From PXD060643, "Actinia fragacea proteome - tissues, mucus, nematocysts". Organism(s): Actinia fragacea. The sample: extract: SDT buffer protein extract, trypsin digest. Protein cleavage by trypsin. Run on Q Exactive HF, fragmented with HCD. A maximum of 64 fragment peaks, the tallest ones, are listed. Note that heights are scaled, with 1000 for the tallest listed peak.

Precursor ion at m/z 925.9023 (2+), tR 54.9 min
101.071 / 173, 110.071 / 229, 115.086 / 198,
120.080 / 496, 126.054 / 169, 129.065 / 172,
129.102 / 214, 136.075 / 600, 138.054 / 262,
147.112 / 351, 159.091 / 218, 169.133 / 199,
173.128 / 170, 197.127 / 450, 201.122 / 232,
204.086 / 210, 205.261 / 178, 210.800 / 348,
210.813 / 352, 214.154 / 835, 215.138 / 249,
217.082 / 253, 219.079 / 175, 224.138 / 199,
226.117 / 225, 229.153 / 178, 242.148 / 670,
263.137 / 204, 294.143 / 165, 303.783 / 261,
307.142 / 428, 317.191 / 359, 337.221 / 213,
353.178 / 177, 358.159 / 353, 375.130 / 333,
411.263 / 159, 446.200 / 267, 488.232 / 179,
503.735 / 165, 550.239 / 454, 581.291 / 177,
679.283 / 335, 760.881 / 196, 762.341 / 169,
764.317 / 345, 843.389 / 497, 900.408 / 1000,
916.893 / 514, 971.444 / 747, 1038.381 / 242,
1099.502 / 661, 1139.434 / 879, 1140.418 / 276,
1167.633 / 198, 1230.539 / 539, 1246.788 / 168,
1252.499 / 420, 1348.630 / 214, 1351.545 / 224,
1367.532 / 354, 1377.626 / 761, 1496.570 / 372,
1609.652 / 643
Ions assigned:
y1	147.112
y2	307.142
y4	550.239
y5	679.283
y8	1038.381
y9	1139.434
y10	1252.499
y11	1367.532
y12	1496.570
y13	1609.652
b2	242.148
y1-H2O	129.102
b2-H2O	224.138
b3-H2O	337.221
b5-H2O	581.291
a1	101.071
a2	214.154
p-H2O++	916.893
int. IED	358.159
immonium W	159.091
Sequence: QIIEDITDEDEGWC(cam)K (99%)
Modifications: carbamidomethylation on C14 | Molecular formula: C78H119N19O31S | Calculated mass: 1849.8040 Da | Share of listed intensity explained: 37% | Cleavages seen: 10 of 14 | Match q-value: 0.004 | From protein: CD2-associated protein-like (LOC116306658, A0A6P8IYL2) | Location: 25-39 | Cleavage: one end was not made by the enzyme | Residues the ladder does not order: Q1-I2, D8-D10, G12-W13